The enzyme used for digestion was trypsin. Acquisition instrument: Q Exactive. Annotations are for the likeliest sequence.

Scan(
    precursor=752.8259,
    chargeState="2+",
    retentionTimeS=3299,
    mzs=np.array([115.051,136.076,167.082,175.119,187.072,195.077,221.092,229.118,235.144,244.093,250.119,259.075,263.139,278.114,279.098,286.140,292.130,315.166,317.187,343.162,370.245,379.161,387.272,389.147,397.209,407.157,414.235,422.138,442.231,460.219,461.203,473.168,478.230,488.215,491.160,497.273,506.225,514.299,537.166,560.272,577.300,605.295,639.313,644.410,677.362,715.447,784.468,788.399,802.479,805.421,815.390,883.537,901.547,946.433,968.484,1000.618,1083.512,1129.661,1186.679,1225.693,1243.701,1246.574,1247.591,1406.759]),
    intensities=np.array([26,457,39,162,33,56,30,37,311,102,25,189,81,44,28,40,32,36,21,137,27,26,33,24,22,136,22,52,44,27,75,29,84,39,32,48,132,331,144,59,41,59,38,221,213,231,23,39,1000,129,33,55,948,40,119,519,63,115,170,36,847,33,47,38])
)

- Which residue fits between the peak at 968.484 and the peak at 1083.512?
  With a residue mass of 115.027, aspartate (D) matches the gap of 115.028.

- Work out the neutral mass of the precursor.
  1503.637 Da, found by subtracting 1.00728 from the m/z and multiplying the difference by 2.

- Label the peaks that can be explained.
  {"y1": 175.119, "y4": 514.299, "y5": 677.362, "y6": 805.421, "y7": 968.484, "y8": 1083.512, "y9": 1246.574, "b2": 259.075, "b3": 422.138, "b4": 537.166, "y4-NH3": 497.273, "y6-NH3": 788.399, "b2-CH4SO": 195.077, "b4-CH4SO": 473.168, "int. DYQ": 407.157, "Imm-Y": 136.076}

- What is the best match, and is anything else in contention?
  {"[Gln->pyro-Glu]-QM[Oxidation]YDYQYPIER": "99%"}
Likely also present: VYGGEVVSAGSILVR/2 at m/z 753.42, with b2 263.139, y3 387.272, b5 506.225, b6 605.295, y6 644.410, y7 715.447, y8 802.479, y9 901.547, y10 1000.618, y11 1129.661, y12 1186.679, y13 1243.701, y14 1406.759